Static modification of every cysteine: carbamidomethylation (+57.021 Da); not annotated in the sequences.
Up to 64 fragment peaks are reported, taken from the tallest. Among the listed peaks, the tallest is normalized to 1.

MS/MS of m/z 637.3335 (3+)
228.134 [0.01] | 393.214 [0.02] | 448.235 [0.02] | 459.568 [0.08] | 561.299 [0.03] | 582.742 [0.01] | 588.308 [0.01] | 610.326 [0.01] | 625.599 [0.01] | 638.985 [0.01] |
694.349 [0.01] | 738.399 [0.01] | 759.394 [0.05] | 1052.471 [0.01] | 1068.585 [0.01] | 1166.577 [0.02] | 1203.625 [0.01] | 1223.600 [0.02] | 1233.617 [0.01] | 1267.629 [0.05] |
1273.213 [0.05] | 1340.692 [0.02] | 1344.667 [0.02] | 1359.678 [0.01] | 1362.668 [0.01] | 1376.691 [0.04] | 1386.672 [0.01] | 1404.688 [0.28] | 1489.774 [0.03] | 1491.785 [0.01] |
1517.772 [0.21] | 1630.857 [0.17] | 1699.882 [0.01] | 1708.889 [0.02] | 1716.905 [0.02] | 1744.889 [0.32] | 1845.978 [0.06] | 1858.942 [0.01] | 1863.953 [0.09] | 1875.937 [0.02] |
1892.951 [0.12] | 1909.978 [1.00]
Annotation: 393.214 = y3 | 1166.577 = b10 | 1267.629 = b11 | 1404.688 = b12 | 1517.772 = b13 | 759.394 = b13++ | 1630.857 = b14 | 1744.889 = b15 | 1203.625 = b11-CH4SO | 1340.692 = b12-CH4SO | 1386.672 = b12-H2O | 1376.691 = a12 | 1489.774 = a13 | 1716.905 = a15 | 1909.978 = precursor
Top hit: RRPVM[+15.9949]SNHTATHILNF
Posterior probability: 25%
Precursor neutral mass: 1908.979 Da

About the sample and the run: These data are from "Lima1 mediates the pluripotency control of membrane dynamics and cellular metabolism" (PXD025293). The sample analysed here came from Mus musculus. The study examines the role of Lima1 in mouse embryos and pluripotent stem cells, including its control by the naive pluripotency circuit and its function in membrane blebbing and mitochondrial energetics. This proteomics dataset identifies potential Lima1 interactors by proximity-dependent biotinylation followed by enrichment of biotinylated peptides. Sample conditions: treatment: proximity-dependent biotinylation of Lima1 interactors; extract: anti-biotin antibody enrichment of biotinylated peptides. The digesting enzyme was trypsin. Spectrometer: timsTOF Pro. The software merged each recognised isotope cluster into one peak at charge 1.